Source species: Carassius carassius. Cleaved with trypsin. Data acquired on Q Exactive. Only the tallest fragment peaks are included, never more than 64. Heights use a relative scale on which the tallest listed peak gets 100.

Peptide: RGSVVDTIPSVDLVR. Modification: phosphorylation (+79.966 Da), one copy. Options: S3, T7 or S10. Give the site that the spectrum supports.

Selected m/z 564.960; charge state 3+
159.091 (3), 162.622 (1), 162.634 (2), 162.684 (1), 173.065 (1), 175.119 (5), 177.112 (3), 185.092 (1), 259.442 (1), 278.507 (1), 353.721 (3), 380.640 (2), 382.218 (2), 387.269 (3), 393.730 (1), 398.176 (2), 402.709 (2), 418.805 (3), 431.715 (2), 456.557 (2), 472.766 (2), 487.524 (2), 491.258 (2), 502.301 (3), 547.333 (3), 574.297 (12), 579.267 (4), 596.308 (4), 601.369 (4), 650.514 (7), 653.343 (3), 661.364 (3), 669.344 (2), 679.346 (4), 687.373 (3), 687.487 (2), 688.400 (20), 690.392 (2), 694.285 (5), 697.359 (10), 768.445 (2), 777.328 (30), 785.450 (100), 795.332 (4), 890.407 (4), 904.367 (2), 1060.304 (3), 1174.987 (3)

The modified residue is S3: RGS(+79.97)VVDTIPSVDLVR. Judged by b5 at 579.267 and b6 at 694.285, the fit is to S3 and not to T7. The ion evidence from y6 at 688.400, b6 at 694.285 and y7 at 785.450 matches a modified S3 and not a modification on S10.

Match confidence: 0.99
Fragment ions:
mz,ion
175.119,y1
387.269,y3
502.301,y4
601.369,y5
688.400,y6
785.450,y7
579.267,b5
694.285,b6
795.332,b7
398.176,b7++
382.218,b4-H3PO4
596.308,b6-H3PO4
697.359,b7-H3PO4
777.328,b7-H2O
890.407,b8-H2O
661.364,b13-H3PO4++
185.092,PS internal